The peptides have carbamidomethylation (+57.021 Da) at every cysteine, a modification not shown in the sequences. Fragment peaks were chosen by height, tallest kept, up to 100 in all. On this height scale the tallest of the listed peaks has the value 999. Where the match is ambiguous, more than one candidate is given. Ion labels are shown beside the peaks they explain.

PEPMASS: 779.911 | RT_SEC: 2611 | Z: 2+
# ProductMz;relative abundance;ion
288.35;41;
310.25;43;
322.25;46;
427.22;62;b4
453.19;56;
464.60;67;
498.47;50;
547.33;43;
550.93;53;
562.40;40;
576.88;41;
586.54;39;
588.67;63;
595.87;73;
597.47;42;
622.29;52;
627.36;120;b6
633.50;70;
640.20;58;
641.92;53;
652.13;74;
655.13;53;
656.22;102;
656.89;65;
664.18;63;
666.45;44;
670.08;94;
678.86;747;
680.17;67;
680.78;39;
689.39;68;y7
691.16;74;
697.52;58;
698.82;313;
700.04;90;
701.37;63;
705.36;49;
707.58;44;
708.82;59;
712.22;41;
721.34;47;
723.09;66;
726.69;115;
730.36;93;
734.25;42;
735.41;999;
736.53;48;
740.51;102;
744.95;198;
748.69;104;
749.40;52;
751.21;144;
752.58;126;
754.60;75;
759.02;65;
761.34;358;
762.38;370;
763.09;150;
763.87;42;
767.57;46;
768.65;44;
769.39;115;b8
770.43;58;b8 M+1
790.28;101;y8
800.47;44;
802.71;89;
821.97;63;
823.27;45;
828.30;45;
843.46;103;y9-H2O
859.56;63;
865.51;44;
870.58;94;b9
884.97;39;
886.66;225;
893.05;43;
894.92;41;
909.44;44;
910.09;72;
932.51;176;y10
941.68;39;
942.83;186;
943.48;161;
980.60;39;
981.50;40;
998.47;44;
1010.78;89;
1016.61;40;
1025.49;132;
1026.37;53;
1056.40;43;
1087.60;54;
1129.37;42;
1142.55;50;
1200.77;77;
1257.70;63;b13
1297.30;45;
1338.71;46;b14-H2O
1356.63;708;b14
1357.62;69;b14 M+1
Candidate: EALLAEAATCVAGVLA
ID confidence: 0.99
Modifications: only the fixed ones; Molecular formula: C67H115N17O23S; Theoretical neutral mass: 1557.8072 Da; Intensity explained: 18%; Bond coverage: 6 of 15; Taxon: Mycobacterium tuberculosis; Neutral mass: 1557.807 Da

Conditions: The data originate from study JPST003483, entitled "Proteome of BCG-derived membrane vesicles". The sample comes from Mycobacterium tuberculosis variant bovis BCG. Experimental condition: strain: BCG; material: membrane vesicles; extract: SDS-PAGE in-gel tryptic digest. Proteolysis: trypsin. The mass spectrometer used for acquisition was LTQ Orbitrap Velos Pro. Fragment tolerance: 0.5 m/z.